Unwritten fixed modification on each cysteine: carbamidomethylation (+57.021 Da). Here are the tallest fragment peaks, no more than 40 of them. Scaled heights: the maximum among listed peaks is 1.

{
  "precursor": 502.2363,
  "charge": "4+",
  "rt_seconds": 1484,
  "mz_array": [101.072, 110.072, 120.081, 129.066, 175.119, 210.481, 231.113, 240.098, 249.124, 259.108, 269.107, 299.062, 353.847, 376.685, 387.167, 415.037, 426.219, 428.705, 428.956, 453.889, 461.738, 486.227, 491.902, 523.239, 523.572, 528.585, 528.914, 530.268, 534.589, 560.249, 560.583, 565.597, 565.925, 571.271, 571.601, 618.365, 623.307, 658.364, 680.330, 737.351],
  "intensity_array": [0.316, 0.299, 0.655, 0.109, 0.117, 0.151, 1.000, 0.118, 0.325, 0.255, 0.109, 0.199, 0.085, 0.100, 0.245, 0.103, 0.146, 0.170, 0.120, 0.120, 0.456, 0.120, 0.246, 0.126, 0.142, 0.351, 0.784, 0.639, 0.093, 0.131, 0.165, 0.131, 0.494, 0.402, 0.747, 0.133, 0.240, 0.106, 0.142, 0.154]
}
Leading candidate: EFQQNNWHAVGCGFRR (prob. 99%)
Modified residues: only the fixed ones
Molecular formula: C87H124N30O24S
Calculated monoisotopic mass: 2004.9125 Da
Precursor mass error: +1.8 ppm
Intensity explained: 44%
Protein match: Methionine adenosyltransferase 2 subunit beta (MAT2B, Q9NZL9)
Species: Homo sapiens
Precursor neutral mass: 2004.916 Da
Peaks accounted for: imm(Q) 101.072, imm(H) 110.072, imm(F) 120.081, y1 175.119, a2 249.124, b2-H2O 259.108, y9³⁺ 353.847, y6²⁺ 376.685, b3-H2O 387.167, y7²⁺ 426.219, y11³⁺ 453.889, y8²⁺ 461.738, y12³⁺ 491.902, y9²⁺ 530.268, y13³⁺ 534.589, y10²⁺ 623.307, y11²⁺ 680.330, y12²⁺ 737.351

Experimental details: Sample: Homo sapiens. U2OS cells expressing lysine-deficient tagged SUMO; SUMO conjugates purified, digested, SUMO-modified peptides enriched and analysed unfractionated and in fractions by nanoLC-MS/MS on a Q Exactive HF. Sample conditions: strain: U2OS; material: cells; method: Q Exactive HF; fraction: F6. The peptides come from proteins digested with trypsin. Precursor fragmentation: HCD.